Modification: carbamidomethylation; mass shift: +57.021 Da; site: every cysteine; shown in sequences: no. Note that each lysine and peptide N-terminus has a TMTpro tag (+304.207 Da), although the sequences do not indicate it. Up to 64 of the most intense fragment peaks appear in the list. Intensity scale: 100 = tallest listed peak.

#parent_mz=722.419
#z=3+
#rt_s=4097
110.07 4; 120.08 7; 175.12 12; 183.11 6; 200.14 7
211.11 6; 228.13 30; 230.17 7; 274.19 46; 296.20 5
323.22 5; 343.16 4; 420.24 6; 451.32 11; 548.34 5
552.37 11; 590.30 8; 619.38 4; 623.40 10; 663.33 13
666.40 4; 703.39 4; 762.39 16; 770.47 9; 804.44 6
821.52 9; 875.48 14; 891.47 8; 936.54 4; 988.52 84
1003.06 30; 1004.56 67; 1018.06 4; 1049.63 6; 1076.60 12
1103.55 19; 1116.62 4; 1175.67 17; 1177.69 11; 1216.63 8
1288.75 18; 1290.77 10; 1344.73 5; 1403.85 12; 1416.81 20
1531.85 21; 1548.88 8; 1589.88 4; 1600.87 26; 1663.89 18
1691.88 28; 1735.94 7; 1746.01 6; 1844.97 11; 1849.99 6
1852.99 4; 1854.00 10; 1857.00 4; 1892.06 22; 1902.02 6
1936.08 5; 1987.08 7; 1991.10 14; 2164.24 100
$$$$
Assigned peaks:
  175.12 y1
  274.19 y2
  821.52 y4
  936.54 y5
  1049.63 y6
  1177.69 y7
  1290.77 y8
  1403.85 y9
  1746.01 y12
  420.24 b1
  663.33 b3
  762.39 b4
  875.48 b5
  1116.62 b7
  1344.73 b9
  1892.06 b11
  343.16 internal NEV
Likeliest peptide: DNEVLLQIDKDVR (99%)
Elemental formula: C82[13C]14H163N21[15N]4O30
Calculated mass: 2164.2349 Da
Bonds covered: 10 of 12
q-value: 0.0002
Protein: TBC1 domain family, member 13 (Tbc1d13, A0ABK0LAM5)
Protein positions: 177-189
Species: Rattus norvegicus

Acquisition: The biological material was derived from Rattus norvegicus. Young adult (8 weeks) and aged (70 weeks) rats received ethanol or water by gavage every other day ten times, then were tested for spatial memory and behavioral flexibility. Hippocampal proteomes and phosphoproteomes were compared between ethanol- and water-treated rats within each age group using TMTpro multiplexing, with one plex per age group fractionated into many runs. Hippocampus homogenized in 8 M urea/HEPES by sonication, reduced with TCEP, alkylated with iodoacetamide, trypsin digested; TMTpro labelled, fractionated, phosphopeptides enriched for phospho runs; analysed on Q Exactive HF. Conditions of this sample: material: hippocampus; time: young adult (8 weeks old at start); tmt mix: ethanol gavage and water gavage rats; fraction: 21. The peptides come from proteins digested with trypsin. What were the spectra measured on? Q Exactive HF.